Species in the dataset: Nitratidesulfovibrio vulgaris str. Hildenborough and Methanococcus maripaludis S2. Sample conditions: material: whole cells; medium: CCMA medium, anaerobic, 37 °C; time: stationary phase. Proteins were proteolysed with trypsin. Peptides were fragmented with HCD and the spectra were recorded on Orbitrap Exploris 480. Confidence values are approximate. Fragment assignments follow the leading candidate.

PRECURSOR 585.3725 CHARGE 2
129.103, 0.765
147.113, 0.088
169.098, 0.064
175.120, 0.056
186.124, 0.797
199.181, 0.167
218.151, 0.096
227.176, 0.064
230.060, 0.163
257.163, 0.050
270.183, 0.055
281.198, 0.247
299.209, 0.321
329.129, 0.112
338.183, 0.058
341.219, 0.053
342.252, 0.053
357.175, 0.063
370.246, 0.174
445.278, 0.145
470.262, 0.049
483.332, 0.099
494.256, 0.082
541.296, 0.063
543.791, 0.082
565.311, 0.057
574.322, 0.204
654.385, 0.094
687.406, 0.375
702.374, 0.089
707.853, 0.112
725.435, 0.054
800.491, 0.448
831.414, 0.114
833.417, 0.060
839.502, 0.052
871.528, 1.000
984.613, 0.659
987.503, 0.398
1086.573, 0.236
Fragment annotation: 147.113 [y1 +K] | 218.151 [y2 +A] | 445.278 [y4 +NL] | 574.322 [y5 +E] | 687.406 [y6 +L] | 800.491 [y7 +L] | 871.528 [y8 +A] | 984.613 [y9 +I] | 186.124 [b2 +GK] | 299.209 [b3 +I] | 370.246 [b4 +A] | 483.332 [b5 +L] | 839.502 [b8 +LEN] | 129.103 [y1-H2O] | 169.098 [b2-NH3] | 281.198 [b3-H2O] | 342.252 [a4] | 199.181 [LL-CO internal] | 227.176 [LL internal] | 357.175 [LEN internal] | 470.262 [LLEN internal]
Matches:
1) GKIALLENLAK: near certain, 99%
Modified residues: none
Chemical formula: C53H96N14O15
Calculated monoisotopic mass: 1168.7180 Da
Mass error: +10.7 ppm
Protein: Glycolate oxidase iron-sulfur subunit (DVU_3028, Q726S8)
Position in protein: 37-47
Species: Nitratidesulfovibrio vulgaris
Precursor neutral mass: 1168.730 Da
Order not shown by the fragments: G1-K2